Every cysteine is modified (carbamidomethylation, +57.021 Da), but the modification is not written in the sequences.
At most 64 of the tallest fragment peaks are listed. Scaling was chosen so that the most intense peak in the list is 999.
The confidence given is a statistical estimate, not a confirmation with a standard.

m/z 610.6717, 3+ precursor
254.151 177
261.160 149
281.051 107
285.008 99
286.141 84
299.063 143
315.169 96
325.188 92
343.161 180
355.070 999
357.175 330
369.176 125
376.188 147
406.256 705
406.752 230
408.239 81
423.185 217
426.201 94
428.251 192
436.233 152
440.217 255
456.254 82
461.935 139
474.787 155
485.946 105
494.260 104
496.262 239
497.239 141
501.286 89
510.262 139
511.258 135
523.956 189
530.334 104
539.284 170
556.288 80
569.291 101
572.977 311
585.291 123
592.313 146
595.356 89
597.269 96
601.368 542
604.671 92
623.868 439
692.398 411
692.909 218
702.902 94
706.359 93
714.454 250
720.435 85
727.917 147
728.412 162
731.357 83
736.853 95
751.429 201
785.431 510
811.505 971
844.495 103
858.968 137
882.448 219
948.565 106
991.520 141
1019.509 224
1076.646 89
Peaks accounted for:
530.33  y(4)
601.37  y(5) +A
714.45  y(6) +L
811.51  y(7) +P
406.26  y(7) 2+
948.57  y(8) +H
474.79  y(8) 2+
595.36  y(11) 2+ +LGA
623.87  y(12) 2+ +G
692.40  y(13) 2+ +H
727.92  y(14) 2+ +A
785.43  y(15) 2+ +D
523.96  y(15) 3+
858.97  y(16) 2+ +F
572.98  y(16) 3+
261.16  b(2) +LF
376.19  b(3) +D
882.45  b(9)
1019.51  b(10) +H
510.26  b(10) 2+
706.36  b(14)-H2O 2+
991.52  a(10)
604.67  p-H2O 3+
728.41  y(14) 2+ 13C
Ranking: {"LFDAHGLGAHPLAELLR": "near certain"}
Modifications: none
Chemical formula: C84H132N24O22
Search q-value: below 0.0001
Observed mass: 1828.993 Da
Order taken from the database: L7-A9, E14-R17

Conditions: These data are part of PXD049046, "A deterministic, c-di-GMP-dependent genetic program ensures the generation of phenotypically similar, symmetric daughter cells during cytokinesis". Taxonomy: Myxococcus xanthus. Conditions of this sample: material: cells; treatment: biotin 100 µM and cephalexin 35 µg/ml; time: 4 h; medium: 1% CTT liquid medium; extract: streptavidin enrichment of biotinylated proteins, on-bead tryptic digest. The proteins had been digested by trypsin. Instrument and fragmentation method: Orbitrap Exploris 480, HCD.